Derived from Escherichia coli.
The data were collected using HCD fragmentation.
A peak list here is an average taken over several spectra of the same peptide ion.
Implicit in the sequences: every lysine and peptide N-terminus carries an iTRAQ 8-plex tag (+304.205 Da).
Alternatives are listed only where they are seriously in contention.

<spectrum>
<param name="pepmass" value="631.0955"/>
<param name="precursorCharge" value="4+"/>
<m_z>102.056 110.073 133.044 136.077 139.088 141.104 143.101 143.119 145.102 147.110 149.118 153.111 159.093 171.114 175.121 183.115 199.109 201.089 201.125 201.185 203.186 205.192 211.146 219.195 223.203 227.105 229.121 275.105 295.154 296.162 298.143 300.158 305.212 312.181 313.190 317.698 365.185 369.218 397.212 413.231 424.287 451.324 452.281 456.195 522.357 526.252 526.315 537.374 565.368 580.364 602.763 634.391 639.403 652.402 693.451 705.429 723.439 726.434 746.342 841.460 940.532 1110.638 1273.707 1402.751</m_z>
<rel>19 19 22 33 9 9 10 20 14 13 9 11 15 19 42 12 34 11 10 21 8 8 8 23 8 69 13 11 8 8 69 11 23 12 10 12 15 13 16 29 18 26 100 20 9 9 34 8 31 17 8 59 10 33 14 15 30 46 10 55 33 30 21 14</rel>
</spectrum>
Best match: FLSAPEAVEYGLVDSILTHR (0.99)
Modified residues: only the fixed ones
Elemental formula: C108[13C]7H181N28[15N]O34
Theoretical neutral mass: 2520.3531 Da
Backbone bonds with an ion: 15 of 19
Protein match: ATP-dependent Clp protease proteolytic subunit (clpP, P0A6G7)
Position in protein: 187-206
Order not shown by the fragments: P5-V8, G11-L12
Annotated peaks:
175.121  y1
312.181  y2
413.231  y3
526.315  y4
639.403  y5
726.434  y6
841.460  y7
940.532  y8
1110.638  y10
1273.707  y11
1402.751  y12
452.281  b1
565.368  b2
652.402  b3
723.439  b4
295.154  y2-NH3
634.391  b3-H2O
705.429  b4-H2O
424.287  a1
537.374  a2
143.119  internal-AV-CO
171.114  internal-AV
183.115  internal-LS-H2O
199.109  internal-PE-CO
201.089  internal-EA
201.125  internal-LS
227.105  internal-PE
229.121  internal-VE
298.143  internal-APE
300.158  internal-EAV
369.218  internal-LSAP
397.212  internal-PEAV
526.252  internal-PEAVE
102.056  imm(E)
110.073  imm(H)
136.077  imm(Y)
305.212  tag ion